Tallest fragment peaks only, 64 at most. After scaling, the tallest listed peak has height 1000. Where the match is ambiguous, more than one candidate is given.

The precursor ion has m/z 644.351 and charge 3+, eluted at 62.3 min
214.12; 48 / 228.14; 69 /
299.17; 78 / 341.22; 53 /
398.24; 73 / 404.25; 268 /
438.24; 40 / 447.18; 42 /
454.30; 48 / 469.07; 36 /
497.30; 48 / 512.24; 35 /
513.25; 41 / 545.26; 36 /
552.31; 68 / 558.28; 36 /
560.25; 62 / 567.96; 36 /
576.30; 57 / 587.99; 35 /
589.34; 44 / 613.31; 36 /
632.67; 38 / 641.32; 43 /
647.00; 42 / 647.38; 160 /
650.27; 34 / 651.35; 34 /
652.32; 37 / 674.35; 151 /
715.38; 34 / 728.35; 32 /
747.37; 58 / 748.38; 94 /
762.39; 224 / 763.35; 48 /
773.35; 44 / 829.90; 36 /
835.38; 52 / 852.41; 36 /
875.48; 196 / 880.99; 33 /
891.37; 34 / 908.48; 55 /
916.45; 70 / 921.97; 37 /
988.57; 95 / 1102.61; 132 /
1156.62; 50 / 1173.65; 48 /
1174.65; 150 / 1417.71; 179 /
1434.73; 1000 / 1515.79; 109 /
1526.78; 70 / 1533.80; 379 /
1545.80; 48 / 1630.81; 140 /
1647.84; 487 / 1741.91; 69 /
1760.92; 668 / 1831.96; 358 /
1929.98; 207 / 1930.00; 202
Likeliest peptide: VALNVSC[Propionamide]ANLLDKDIGSK [99%]
Modified residues: propionamide on C7; Chemical formula: C82H143N23O28S; Theoretical neutral mass: 1930.0194 Da; Share of listed intensity explained: 69%; Protein's organism: Homo sapiens; Measured neutral mass: 1930.031 Da; Order taken from the database: K13-D14, I15-K18
Fragment matches: 214.12: internal-NV; 228.14: internal-LN; 299.17: internal-ALN; 341.22: internal-NLL; 398.24: b4+; 404.25: y4+; 438.24: y8++; 497.30: b5+; 647.38: y6+; 674.35: y12++; 762.39: y7+; 875.48: y8+; 988.57: y9+; 1102.61: y10+; 1156.62: y11-NH3+; 1173.65: y11+; 1417.71: y13-NH3+; 1434.73: y13+; 1515.79: y14-H2O+; 1533.80: y14+; 1630.81: y15-NH3+; 1647.84: y15+; 1760.92: y16+; 1831.96: y17+

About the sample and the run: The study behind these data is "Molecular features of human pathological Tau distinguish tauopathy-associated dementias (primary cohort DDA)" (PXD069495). The sample analysed here came from Homo sapiens. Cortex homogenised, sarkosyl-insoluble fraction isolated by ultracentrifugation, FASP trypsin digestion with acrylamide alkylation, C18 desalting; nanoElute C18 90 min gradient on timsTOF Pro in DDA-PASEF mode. Proteins were digested with trypsin. Spectrometer: timsTOF Pro.